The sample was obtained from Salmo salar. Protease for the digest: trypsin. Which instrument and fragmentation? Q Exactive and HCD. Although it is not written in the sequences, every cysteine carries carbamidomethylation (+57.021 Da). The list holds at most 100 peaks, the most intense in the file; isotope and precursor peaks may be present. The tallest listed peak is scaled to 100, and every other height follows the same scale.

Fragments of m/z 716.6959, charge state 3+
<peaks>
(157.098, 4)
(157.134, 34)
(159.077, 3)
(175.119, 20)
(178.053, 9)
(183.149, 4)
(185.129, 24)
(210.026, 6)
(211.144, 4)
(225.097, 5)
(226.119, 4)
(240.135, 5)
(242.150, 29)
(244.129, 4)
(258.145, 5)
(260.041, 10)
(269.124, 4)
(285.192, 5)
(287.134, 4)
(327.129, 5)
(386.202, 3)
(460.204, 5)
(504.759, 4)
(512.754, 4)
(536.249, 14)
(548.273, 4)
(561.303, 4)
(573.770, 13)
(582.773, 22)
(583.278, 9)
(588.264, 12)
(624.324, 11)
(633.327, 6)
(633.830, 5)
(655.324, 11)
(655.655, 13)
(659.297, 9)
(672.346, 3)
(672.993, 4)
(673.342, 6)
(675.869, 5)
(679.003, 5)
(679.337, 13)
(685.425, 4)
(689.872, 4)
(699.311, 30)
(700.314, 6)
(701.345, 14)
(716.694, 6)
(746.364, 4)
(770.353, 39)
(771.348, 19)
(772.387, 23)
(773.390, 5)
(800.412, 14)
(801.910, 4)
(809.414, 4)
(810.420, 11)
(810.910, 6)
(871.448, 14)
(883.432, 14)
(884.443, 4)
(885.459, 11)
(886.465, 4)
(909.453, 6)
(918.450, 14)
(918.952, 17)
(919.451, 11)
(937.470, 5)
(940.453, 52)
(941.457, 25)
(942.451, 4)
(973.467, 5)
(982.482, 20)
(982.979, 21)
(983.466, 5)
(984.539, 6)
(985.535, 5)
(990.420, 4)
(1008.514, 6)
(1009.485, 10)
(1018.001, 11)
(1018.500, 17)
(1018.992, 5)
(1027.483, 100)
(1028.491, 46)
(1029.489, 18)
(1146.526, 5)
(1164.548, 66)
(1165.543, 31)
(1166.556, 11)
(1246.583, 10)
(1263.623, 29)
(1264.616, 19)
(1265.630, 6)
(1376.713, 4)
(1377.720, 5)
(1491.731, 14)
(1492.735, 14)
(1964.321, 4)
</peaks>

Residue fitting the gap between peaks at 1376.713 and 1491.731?
Between the peaks lies a gap of 115.018, matching aspartate (D), for which the residue mass is 115.027.

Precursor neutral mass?
It is 2147.066 Da, since (m/z − 1.00728) × 3 gives that value.

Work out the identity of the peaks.
157.134 is a2+; 159.077 is internal-AS; 175.119 is y1+; 185.129 is b2+; 225.097 is internal-HS; 240.135 is internal-EK-H2O; 242.150 is b3+; 244.129 is internal-KD; 258.145 is internal-EK; 287.134 is y2-NH3+; 460.204 is internal-SEKD; 536.249 is y4+; 561.303 is b11++; 573.770 is y10-H2O++; 582.773 is y10++; 583.278 is y10++ isotope; 624.324 is b13-H2O++; 633.327 is b13++; 633.830 is b13++ isotope; 655.324 is y18+++; 655.655 is y18+++ isotope; 679.003 is y19+++; 689.872 is b14++; 699.311 is y5+; 700.314 is y5+ isotope; 716.694 is precursor+++; 746.364 is y13++; 770.353 is y6+; 772.387 is b8+; 773.390 is b8+ isotope; 801.910 is y14-NH3++; 810.420 is y14++; 883.432 is y7+; 884.443 is y7+ isotope; 885.459 is b9+; 886.465 is b9+ isotope; 909.453 is y16-H2O++; 918.450 is y16++; 918.952 is y16++ isotope; 919.451 is y16++ 2nd isotope; 940.453 is y8+; 941.457 is y8+ isotope; 973.467 is y18-H2O++; 982.482 is y18++; 982.979 is y18++ isotope; 984.539 is b10+; 985.535 is b10+ isotope; 1009.485 is y9-H2O+; 1018.001 is y19++; 1018.500 is y19++ isotope; 1027.483 is y9+; 1028.491 is y9+ isotope; 1029.489 is y9+ 2nd isotope; 1146.526 is y10-H2O+; 1164.548 is y10+; 1165.543 is y10+ isotope; 1166.556 is y10+ 2nd isotope; 1246.583 is y11-NH3+; 1263.623 is y11+; 1264.616 is y11+ isotope; 1376.713 is y12+; 1377.720 is y12+ isotope; 1491.731 is y13+; 1492.735 is y13+ isotope

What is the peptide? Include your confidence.
1. IAGASEKDIVHSGLAYTMER, probability 99%